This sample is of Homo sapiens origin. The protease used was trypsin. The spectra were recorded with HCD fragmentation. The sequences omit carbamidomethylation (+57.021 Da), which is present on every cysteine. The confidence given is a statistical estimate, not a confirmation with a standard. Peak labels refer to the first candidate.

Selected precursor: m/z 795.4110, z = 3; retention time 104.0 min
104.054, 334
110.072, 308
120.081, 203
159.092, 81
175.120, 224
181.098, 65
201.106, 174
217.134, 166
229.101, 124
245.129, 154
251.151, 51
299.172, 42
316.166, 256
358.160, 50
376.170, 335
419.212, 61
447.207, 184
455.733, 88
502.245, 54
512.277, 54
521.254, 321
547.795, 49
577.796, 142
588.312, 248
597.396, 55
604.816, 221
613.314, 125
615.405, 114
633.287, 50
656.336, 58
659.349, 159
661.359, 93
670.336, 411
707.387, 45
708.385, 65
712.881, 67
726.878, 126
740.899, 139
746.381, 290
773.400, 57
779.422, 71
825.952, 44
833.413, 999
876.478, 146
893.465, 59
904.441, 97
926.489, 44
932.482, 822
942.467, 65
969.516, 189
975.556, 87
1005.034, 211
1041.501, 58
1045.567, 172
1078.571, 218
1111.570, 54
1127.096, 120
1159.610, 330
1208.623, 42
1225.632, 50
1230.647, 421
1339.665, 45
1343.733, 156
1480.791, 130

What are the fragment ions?
175.12 y_1 | 588.31 y_5 | 659.35 y_6 | 746.38 y_7 | 833.41 y_8 | 932.48 y_9 | 1045.57 y_10 | 1159.61 y_11 | 1230.65 y_12 | 1343.73 y_13 | 1480.79 y_14 | 740.90 y_14++ | 825.95 y_16++ | 876.48 y_17++ | 969.52 y_18++ | 1005.03 y_19++ | 1078.57 y_20++ | 1127.10 y_21++ | 229.10 b_2 | 376.17 b_3 | 447.21 b_4 | 633.29 b_5 | 904.44 b_8 | 1041.50 b_9 | 521.25 b_9++ | 577.80 b_10++ | 1225.63 b_11 | 613.31 b_11++ | 1339.67 b_12 | 670.34 b_12++ | 726.88 b_13++ | 358.16 b_3-H2O | 201.11 a_2 | 419.21 a_4 | 217.13 PF-CO internal | 245.13 PF internal | 251.15 HL internal | 299.17 LAN internal | 316.17 PFA internal | 502.25 PFAW internal | 104.05 imm(M) | 110.07 imm(H) | 120.08 imm(F) | 159.09 imm(W)

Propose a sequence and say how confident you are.
MPFAWTAVHLANIVSSAGQLDR
How sure: secure, 99%
Other possibilities: n/a

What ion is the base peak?
The peak at m/z 833.413 is the ion y_8, which here means the last 8 residues (SSAGQLDR), charge 1+.

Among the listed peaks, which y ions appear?
y1, y5, y6, y7, y8, y9, y10, y11, y12, y13, y14, y16, y17, y18, y19, y20 and y21.

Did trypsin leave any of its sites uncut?
The peptide contains none.